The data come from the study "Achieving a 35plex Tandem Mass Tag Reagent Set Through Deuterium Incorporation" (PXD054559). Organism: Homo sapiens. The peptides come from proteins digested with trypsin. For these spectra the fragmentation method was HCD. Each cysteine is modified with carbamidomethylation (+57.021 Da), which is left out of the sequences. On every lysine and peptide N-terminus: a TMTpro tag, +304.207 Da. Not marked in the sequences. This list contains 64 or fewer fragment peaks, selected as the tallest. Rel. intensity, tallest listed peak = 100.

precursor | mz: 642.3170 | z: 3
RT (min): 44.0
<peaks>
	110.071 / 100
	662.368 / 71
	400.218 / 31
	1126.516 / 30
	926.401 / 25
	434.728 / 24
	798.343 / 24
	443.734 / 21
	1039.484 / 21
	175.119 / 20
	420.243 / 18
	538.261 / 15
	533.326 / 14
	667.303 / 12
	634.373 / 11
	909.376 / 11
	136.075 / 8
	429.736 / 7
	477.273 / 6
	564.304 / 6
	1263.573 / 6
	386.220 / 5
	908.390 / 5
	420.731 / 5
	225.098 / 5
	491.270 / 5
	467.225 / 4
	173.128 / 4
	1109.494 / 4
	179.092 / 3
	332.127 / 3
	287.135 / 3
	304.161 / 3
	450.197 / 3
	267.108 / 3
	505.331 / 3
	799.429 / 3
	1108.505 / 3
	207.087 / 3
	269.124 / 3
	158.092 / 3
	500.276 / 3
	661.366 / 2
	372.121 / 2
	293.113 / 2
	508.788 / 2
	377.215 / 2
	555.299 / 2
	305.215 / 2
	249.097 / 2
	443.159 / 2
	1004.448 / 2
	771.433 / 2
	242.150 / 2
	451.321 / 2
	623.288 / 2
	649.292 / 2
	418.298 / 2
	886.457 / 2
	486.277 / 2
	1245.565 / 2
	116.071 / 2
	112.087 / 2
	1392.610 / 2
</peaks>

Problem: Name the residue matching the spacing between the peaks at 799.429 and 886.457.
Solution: The gap amounts to 87.028; the matching residue is serine (S) at residue mass 87.032.

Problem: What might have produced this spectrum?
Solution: DLEHSLQMEAYER, probability 0.99

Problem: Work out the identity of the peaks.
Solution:
ion	m/z
imm(H)	110.071
b3+	662.368
b4++	400.218
y9+	1126.516
y7+	926.401
b5-H2O++	434.728
y6+	798.343
b5++	443.734
y8+	1039.484
y1+	175.119
b1+	420.243
y4+	538.261
b2+	533.326
y5+	667.303
a3+	634.373
y7-NH3+	909.376
imm(Y)	136.075
b7++	564.304
y10+	1263.573
y7-H2O+	908.390
internal HS	225.098
b6-H2O++	491.270
y3+	467.225
y9-NH3+	1109.494
internal MEA	332.127
y2-NH3+	287.135
y2+	304.161
y3-NH3+	450.197
internal EH	267.108
a2+	505.331
b4+	799.429
y9-H2O+	1108.505
internal HS-H2O	207.087
y1-NH3+	158.092
b6++	500.276
internal YE	293.113
b7-H2O++	555.299
cleaved tag	305.215
internal EH-H2O	249.097
a4+	771.433
internal LQ	242.150
y10-H2O++	623.288
y5-H2O+	649.292
b5+	886.457
y10-H2O+	1245.565
imm(R-NH3)	112.087
y11+	1392.610

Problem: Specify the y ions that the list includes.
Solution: y1, y2, y3, y4, y5, y6, y7, y8, y9, y10 and y11.

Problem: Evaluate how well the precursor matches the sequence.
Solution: Compared with the calculated m/z (642.3180), the error amounts to -1.5 ppm.

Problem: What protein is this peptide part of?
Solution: Serine/threonine-protein kinase MRCK beta (CDC42BPB, Q9Y5S2), residues 433 to 445.

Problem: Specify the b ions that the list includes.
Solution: b1, b2, b3, b4, b5, b6 and b7.